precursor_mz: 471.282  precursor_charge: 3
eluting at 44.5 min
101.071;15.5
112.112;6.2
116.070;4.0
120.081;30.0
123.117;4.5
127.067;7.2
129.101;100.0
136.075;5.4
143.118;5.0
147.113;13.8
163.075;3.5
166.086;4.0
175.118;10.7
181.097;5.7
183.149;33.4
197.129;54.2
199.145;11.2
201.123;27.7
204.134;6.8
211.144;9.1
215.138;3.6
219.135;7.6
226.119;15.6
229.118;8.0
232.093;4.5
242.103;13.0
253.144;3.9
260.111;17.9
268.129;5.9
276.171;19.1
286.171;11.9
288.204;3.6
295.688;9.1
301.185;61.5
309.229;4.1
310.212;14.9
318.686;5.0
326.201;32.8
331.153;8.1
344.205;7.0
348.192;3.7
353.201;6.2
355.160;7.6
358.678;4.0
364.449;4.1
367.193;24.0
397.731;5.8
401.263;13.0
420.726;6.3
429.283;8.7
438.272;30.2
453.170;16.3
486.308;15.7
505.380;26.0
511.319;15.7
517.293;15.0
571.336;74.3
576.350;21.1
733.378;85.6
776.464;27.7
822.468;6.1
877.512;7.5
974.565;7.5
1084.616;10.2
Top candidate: (+26)-IGIQPTSIFKPGK (prob. 0.90)
Modifications: an acetaldehyde adduct on the N-terminus | Matched intensity: 41% | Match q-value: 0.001 | Precursor neutral mass: 1410.824 Da | Stretches of unproven order: I1-G2, S7-I8
Peak assignments: 147.11 y1; 204.13 y2; 301.19 y3; 429.28 y4; 576.35 y5; 776.46 y7; 877.51 y8; 974.57 y9; 197.13 b2; 310.21 b3; 438.27 b4; 129.10 y1-H2O; 1084.62 y10-H2O; 112.11 a1; 348.19 SIF internal; 486.31 IFKP internal; 101.07 imm(Q); 120.08 imm(F)

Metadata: Peptides were produced with trypsin as the protease.